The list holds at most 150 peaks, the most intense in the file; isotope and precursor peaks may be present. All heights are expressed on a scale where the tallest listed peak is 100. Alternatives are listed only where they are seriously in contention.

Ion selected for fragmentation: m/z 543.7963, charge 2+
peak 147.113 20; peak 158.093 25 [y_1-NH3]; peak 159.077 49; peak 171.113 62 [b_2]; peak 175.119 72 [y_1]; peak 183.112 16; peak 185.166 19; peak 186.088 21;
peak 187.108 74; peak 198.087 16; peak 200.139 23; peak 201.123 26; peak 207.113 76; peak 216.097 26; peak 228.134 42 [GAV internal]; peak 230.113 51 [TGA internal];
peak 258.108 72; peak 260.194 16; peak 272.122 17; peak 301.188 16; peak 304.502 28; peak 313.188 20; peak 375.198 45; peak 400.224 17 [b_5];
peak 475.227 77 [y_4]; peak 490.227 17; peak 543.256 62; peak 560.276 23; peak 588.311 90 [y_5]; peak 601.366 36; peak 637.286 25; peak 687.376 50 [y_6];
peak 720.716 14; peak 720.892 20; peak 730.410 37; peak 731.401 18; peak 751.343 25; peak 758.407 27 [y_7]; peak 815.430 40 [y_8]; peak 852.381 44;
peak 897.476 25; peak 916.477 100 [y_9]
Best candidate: AVTGAVLGQDR [0.99]
Monoisotopic mass: 1085.5829 Da
Error: -4.5 ppm
Share of listed intensity explained: 41%
Cleavages seen: 7 of 10
Taxon: Homo sapiens
Observed mass: 1085.578 Da
Order taken from the database: A1-V2, G8-D10

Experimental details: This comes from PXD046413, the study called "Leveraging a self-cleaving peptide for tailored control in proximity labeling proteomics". Source species: Homo sapiens. Sample conditions: material: cells; extract: streptavidin pull-down of biotinylated proteins. Cleavage enzyme: trypsin. Acquired on Q Exactive HF. The software merged each recognised isotope cluster into one peak at charge 1.